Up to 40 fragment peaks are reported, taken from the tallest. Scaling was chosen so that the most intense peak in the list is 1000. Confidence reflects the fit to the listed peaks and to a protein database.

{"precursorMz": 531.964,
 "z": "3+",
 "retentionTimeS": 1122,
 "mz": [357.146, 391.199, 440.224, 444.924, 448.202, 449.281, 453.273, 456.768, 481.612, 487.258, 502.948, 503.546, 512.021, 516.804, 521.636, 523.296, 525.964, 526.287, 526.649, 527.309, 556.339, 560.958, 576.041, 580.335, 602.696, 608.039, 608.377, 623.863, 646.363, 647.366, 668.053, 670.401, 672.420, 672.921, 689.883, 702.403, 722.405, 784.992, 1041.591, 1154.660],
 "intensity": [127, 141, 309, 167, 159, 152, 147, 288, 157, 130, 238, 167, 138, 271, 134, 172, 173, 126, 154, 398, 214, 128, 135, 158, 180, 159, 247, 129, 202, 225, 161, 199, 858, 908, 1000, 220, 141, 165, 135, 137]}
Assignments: 456.77 = y7(2+), 1041.59 = y8, 1154.66 = y9, 646.36 = y10(2+), 689.88 = y11(2+), 440.22 = b4, 525.96 = precursor-H2O(3+), 526.29 = precursor-NH3(3+)
Best match: SKSHIEVFKRYLS
Confidence: 0.90
Elemental formula: C73H116N20O20
Monoisotopic mass: 1592.8675 Da
Cleavages seen: 5 of 12

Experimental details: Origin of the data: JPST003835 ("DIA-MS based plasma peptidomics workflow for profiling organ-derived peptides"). Sample: Mus musculus. The sample: material: liver; extract: endogenous peptide extract. Sample preparation did not include digestion with a protease. What were the spectra measured on? timsTOF HT.